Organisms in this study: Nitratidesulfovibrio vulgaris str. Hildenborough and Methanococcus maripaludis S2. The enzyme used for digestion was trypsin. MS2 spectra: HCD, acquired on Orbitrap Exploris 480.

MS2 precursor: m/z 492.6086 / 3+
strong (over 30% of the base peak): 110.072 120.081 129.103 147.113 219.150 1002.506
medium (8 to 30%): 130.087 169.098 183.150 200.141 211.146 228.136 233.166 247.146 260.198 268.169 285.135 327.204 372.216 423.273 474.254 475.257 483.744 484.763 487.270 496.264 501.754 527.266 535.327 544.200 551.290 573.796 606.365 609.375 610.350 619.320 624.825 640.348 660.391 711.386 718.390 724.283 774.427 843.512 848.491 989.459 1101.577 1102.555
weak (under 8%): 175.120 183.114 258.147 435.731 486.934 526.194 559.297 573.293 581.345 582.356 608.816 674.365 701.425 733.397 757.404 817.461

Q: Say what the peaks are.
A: 147.113 y1 | 260.198 y2 | 535.327 y5 | 268.169 y5²⁺ | 606.365 y6 | 372.216 y7²⁺ | 1002.506 y10 | 501.754 y10²⁺ | 1101.577 y11 | 551.290 y11²⁺ | 624.825 y12²⁺ | 674.365 y13²⁺ | 733.397 b7 | 435.731 b8²⁺ | 573.293 b11²⁺ | 608.816 b12²⁺ | 129.103 y1-H2O | 130.087 y1-NH3 | 211.146 b2-NH3 | 486.934 prec-NH3³⁺ | 110.072 H immonium | 120.081 F immonium | 487.270 prec-NH3³⁺ 13C | 573.796 b11²⁺ 13C

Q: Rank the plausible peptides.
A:
* KVFVGSDHAGFALK - 0.99